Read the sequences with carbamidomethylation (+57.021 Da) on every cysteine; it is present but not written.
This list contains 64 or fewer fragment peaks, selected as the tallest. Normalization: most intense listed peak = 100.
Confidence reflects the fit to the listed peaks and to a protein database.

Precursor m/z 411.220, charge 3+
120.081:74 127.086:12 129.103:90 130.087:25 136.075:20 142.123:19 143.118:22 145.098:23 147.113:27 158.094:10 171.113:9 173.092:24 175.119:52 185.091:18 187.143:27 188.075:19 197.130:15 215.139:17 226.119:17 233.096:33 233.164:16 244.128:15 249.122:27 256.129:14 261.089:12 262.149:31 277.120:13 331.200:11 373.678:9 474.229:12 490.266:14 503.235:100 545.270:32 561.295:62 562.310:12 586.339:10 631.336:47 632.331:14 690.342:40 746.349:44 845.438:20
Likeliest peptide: LTTAVDKPCAR
Confidence in the match: very high
Modified residues: only the fixed ones | Formula: C51H90N16O17S | Theoretical neutral mass: 1230.6391 Da | Cleavages seen: 6 of 10 | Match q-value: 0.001 | Protein: Laminin subunit alpha-5 (Lama5, F1MAN8) | Taxon: Rattus norvegicus | Measured neutral mass: 1230.638 Da
Identified fragments:
120.081 74 none
127.086 12 none
129.103 90 none
130.087 25 none
136.075 20 none
142.123 19 none
143.118 22 none
145.098 23 none
147.113 27 none
158.094 10 y1-NH3
171.113 9 none
173.092 24 none
175.119 52 y1
185.091 18 none
187.143 27 a2
188.075 19 none
197.130 15 b2-H2O
215.139 17 b2
226.119 17 none
233.096 33 none
233.164 16 none
244.128 15 none
249.122 27 none
256.129 14 none
261.089 12 none
262.149 31 none
277.120 13 none
331.200 11 none
373.678 9 y6^2
474.229 12 none
490.266 14 none
503.235 100 y4
545.270 32 none
561.295 62 none
562.310 12 none
586.339 10 none
631.336 47 y5
632.331 14 none
690.342 40 none
746.349 44 y6
845.438 20 y7

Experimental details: Biological source: Rattus norvegicus. Sample conditions: material: neonatal cardiomyocyte and sympathetic neuron co-culture cells; treatment: co-culture with sympathetic stellate neurons. The peptides result from digestion with trypsin. Mass spectrometer: Q Exactive.